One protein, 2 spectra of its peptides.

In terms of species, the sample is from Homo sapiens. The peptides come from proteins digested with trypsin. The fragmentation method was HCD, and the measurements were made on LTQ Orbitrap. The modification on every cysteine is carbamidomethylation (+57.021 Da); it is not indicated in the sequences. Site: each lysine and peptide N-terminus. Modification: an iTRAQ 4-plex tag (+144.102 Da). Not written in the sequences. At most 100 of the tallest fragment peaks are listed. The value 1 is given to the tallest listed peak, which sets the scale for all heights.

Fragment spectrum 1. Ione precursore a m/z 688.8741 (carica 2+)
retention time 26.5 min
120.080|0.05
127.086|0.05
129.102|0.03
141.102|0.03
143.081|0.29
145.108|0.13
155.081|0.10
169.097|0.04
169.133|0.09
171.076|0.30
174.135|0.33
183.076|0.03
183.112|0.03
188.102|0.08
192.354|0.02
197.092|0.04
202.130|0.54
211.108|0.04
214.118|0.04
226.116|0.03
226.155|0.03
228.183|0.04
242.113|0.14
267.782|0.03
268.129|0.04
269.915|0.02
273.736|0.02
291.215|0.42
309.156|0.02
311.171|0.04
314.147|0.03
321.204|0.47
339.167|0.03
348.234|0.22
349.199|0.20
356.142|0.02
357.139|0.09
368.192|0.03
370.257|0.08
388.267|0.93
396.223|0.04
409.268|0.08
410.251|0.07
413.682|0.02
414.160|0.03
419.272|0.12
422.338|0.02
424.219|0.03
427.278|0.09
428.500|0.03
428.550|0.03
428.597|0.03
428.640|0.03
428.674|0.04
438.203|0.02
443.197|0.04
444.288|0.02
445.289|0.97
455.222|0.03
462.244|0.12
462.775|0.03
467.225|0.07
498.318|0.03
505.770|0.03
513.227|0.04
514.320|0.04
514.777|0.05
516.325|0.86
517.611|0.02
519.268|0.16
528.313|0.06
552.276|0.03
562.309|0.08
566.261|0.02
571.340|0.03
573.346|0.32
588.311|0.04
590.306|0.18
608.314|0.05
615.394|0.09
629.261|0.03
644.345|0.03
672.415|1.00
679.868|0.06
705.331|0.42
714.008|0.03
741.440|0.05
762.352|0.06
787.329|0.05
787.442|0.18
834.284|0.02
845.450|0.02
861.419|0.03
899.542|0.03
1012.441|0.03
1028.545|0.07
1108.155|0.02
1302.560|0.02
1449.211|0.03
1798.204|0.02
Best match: GFP(ox)GADGVAGPK [90%]
Peak assignments: 120.080 imm F | 127.086 internal GP-CO | 143.081 internal P(ox)G-CO | 145.108 whole tag | 155.081 internal GP | 171.076 internal P(ox)G | 174.135 a1 | 202.130 b1 | 226.116 internal AGP | 242.113 internal P(ox)GA | 291.215 y1 | 321.204 a2 | 349.199 b2 | 357.139 internal P(ox)GAD | 370.257 y2-H2O | 388.267 y2 | 414.160 internal P(ox)GADG | 427.278 y3-H2O | 445.289 y3 | 462.244 b3 | 498.318 y4-H2O | 505.770 y10-H2O 2+ | 513.227 internal P(ox)GADGV | 514.777 y10 2+ | 516.325 y4 | 519.268 b4 | 562.309 a5 | 588.311 y11 2+ | 590.306 b5 | 615.394 y5 | 672.415 y6 | 679.868 precursor-H2O 2+ | 705.331 b6 | 762.352 b7 | 787.442 y7 | 861.419 b8 | 1028.545 y10

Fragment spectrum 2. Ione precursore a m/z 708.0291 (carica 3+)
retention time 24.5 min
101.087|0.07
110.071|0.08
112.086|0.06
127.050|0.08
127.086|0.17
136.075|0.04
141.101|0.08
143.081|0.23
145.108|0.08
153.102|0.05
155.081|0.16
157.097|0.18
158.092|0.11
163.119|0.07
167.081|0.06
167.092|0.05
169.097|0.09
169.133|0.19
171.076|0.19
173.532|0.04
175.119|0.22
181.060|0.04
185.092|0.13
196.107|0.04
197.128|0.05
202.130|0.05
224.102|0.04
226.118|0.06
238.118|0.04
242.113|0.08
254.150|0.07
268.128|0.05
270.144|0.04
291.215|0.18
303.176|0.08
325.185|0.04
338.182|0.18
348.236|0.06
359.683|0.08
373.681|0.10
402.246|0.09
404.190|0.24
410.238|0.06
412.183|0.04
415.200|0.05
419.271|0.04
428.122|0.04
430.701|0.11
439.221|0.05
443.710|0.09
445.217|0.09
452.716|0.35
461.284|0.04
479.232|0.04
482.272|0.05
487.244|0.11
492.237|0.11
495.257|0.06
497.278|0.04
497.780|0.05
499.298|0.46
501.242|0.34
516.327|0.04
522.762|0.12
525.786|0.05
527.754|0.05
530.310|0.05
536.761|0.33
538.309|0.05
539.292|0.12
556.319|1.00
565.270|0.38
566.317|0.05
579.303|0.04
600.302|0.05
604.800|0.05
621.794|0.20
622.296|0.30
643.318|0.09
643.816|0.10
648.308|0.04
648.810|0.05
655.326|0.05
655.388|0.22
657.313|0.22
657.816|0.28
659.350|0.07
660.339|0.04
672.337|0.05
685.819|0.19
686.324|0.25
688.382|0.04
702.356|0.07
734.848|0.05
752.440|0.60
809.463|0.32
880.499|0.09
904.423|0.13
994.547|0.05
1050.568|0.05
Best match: SGDRGETGPAGP(ox)AGPVGPVGAR [90%]
Peak assignments: 112.086 imm R-NH3 | 127.086 internal GP-CO | 141.101 internal PA-CO | 143.081 internal GP(ox)-CO | 145.108 whole tag | 155.081 internal GP | 157.097 internal VG | 158.092 y1-NH3 | 169.097 internal PA | 169.133 internal PV-CO | 171.076 internal GP(ox) | 175.119 y1 | 185.092 internal P(ox)A | 197.128 internal PV | 226.118 internal GPA | 242.113 internal AGP(ox) | 254.150 internal GPV | 303.176 y3 | 325.185 internal AGPV | 373.681 b6 2+ | 402.246 y4 | 404.190 b3 | 415.200 b7-H2O 2+ | 443.710 b8-H2O 2+ | 452.716 b8 2+ | 482.272 y5-NH3 | 492.237 b9-H2O 2+ | 495.257 internal P(ox)AGPVG | 497.278 y11 2+ | 497.780 y11 2+ isotope | 499.298 y5 | 501.242 b9 2+ | 525.786 y12 2+ | 527.754 b10-H2O 2+ | 536.761 b10 2+ | 539.292 y6-NH3 | 556.319 y6 | 565.270 b11 2+ | 621.794 b12 2+ | 622.296 b12 2+ isotope | 648.308 b13-H2O 2+ | 648.810 b13-H2O 2+ isotope | 655.388 y7 | 657.313 b13 2+ | 657.816 b13 2+ isotope | 685.819 b14 2+ | 686.324 b14 2+ isotope | 702.356 precursor-NH3 3+ | 752.440 y8 | 809.463 y9 | 880.499 y10 | 904.423 b8 | 1050.568 y12

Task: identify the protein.
Collagen alpha-1(I) chain (COL1A1, P02452).

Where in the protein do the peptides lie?
GFPGADGVAGPK (494-505), SGDRGETGPAGPAGPVGPVGAR (1063-1084).

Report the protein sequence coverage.
They cover 34 of 1464 residues (2%).